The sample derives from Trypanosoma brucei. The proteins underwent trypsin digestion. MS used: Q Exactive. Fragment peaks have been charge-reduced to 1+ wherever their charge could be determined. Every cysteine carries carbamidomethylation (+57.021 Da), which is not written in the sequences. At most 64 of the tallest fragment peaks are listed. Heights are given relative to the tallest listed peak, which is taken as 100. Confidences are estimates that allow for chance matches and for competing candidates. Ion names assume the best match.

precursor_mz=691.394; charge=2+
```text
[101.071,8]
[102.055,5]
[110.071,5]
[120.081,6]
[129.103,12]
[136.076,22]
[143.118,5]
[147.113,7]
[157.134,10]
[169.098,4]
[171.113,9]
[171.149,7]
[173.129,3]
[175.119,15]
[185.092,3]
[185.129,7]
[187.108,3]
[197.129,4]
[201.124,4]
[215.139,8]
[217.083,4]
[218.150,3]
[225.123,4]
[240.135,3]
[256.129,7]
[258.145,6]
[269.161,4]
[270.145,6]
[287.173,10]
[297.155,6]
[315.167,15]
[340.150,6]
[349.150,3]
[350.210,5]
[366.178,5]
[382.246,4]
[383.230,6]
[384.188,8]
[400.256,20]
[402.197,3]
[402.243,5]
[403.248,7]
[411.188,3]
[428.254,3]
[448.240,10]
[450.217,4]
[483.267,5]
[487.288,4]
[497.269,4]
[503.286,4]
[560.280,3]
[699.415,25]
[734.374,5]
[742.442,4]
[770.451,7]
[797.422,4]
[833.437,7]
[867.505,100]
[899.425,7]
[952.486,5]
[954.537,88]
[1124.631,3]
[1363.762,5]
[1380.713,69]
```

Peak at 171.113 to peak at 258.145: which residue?
A residue mass of 87.032, that of serine (S), matches the observed gap of 87.032.

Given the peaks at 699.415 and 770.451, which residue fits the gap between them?
Gap 71.036: alanine (A), residue mass 71.037.

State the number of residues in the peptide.
Residue count: 14.

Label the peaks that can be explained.
y1 +R 175.119
y3 +QV 402.243
y6 +PVT 699.415
y7 +A 770.451
y8 +P 867.505
y9 +S 954.537
b2 +LG 171.113
b3 +S 258.145
b4 +G 315.167
b5 +I 428.254
b3-18 240.135
b4-18 297.155
b6-18 497.269
a2 143.118
a4 287.173
a5 400.256
int. PA 169.098
int. IS-28 173.129
int. SP 185.092
int. PV 197.129
int. IS 201.124
int. SPA 256.129
imm(Q) 101.071

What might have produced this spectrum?
1) LGSGISPAPVTQVR (very strong, 99%)